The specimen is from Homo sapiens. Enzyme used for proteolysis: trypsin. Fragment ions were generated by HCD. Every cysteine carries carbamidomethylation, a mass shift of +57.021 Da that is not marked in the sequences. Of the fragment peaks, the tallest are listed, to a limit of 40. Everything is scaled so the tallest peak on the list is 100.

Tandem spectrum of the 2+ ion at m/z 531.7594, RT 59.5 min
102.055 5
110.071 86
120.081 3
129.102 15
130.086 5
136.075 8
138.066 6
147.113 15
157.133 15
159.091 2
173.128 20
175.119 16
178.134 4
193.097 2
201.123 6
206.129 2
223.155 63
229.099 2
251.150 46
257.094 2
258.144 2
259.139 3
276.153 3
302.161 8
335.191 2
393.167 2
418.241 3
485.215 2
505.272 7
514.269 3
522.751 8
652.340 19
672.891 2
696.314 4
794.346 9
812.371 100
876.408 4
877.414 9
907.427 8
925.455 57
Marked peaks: [(175.12, "y1 +R"), (418.24, "y4 +AAT"), (505.27, "y5 +S"), (652.34, "y6 +F"), (812.37, "y7 +C"), (925.46, "y8 +L"), (251.15, "b2 +HL"), (259.14, "y2-NH3"), (393.17, "b3-H2O"), (223.16, "a2"), (522.75, "precursor-H2O 2+"), (110.07, "imm. H"), (120.08, "imm. F")]
Leading candidate: HLCFSAATR (0.99)
Modified residues: only the fixed ones; Molecular formula: C45H71N15O13S; Calculated mass: 1061.5076 Da; Share of listed intensity explained: 71%; Bonds covered: 6 of 8; Species: Homo sapiens; Neutral mass: 1061.504 Da